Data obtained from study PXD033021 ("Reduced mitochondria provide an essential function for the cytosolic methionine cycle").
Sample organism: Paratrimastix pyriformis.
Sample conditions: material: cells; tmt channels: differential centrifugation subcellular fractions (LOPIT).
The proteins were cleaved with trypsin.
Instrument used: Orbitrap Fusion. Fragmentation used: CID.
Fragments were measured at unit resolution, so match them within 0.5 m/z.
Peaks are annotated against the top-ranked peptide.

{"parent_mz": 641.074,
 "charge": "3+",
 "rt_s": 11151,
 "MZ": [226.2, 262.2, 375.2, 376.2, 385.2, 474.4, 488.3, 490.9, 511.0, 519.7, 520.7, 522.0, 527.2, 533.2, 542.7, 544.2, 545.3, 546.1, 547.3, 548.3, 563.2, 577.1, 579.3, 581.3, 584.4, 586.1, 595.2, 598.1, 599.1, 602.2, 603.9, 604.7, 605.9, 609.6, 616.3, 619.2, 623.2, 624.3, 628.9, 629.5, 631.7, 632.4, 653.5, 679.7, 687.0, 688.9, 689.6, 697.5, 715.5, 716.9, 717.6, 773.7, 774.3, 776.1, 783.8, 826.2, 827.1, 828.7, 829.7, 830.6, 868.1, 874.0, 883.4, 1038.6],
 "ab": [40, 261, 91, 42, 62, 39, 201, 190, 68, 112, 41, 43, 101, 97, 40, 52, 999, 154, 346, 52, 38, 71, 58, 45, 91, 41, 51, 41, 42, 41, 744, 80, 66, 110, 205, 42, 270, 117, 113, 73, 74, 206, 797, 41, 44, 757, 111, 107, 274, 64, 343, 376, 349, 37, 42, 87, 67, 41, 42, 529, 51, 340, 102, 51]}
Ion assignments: [(545.3, "y(5)"), (653.5, "b(11)^2"), (688.9, "b(12)^2"), (603.9, "b(10)^2"), (830.6, "b(15)^2"), (773.7, "b(14)^2"), (547.3, "b(9)^2"), (717.6, "b(13)^2"), (874.0, "b(16)^2"), (715.5, "y(7)"), (262.2, "y(2)"), (616.3, "y(6)"), (488.3, "y(4)"), (490.9, "b(8)^2"), (546.1, "y(5) 13C"), (519.7, "y(10)^2"), (697.5, "b(5)"), (584.4, "b(4)"), (375.2, "y(3)"), (1038.6, "y(10)")]
Top hit: [+229.1629]-AVALLEGPLLVAGLLSR
Estimated probability: 0.99
Calculated mass: 1920.1975 Da
Intensity explained: 68%
Cleavages seen: 12 of 16
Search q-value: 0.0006
Protein match: DmX protein 2 (PAPYR_9463, A0ABQ8UBZ1)
Species: Paratrimastix pyriformis
Residues whose order the peaks leave open: A1-L4, E6-G7